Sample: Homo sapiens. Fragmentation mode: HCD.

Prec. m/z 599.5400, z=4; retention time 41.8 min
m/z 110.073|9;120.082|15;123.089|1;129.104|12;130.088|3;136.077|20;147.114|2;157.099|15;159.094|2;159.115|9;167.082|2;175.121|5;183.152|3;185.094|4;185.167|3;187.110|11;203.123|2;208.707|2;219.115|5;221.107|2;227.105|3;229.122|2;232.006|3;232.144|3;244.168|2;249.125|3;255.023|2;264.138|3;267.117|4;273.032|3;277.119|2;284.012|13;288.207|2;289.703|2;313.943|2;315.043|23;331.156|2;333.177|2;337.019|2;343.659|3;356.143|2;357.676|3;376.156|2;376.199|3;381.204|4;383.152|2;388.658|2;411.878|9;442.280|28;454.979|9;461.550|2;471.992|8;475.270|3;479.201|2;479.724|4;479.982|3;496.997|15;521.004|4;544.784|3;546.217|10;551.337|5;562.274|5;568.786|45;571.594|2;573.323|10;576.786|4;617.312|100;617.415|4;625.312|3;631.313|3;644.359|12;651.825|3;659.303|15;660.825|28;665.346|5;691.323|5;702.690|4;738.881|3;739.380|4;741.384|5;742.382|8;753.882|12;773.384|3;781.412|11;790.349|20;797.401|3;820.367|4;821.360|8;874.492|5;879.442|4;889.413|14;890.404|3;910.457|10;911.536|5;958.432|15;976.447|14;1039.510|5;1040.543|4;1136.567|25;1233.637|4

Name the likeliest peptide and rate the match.
YMNHIMVSVSPPEEHAMPIGR
P(correct): 99%
Runners-up: none

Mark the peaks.
110.07 imm H | 136.08 imm Y | 157.10 internal-SP-28 | 159.12 internal-VS-28 | 167.08 internal-SP-18 | 175.12 y1 | 185.09 internal-SP | 187.11 internal-VS | 227.11 internal-PE | 232.14 y2 | 267.12 a2 | 383.15 internal-MNH | 411.88 y11(3+) | 442.28 y4 | 479.72 b8-18(2+) | 546.22 b4 | 568.79 y10(2+) | 573.32 y5 | 617.31 y11(2+) | 631.31 a5 | 644.36 y6 | 651.83 y12-18(2+) | 659.30 b5 | 660.83 y12(2+) | 753.88 y14(2+) | 781.41 y7 | 790.35 b6 | 889.41 b7 | 910.46 y8 | 958.43 b8-18 | 976.45 b8 | 1039.51 y9 | 1136.57 y10

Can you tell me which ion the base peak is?
It is y11(2+) at m/z 617.312: the last 11 residues (PPEEHAMPIGR), charge 2+.

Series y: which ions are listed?
y1, y2, y4, y5, y6, y7, y8, y9, y10, y11, y12 and y14.

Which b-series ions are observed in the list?
b4, b5, b6, b7 and b8.

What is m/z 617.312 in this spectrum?
It is y11(2+) at m/z 617.312: the last 11 residues (PPEEHAMPIGR), charge 2+.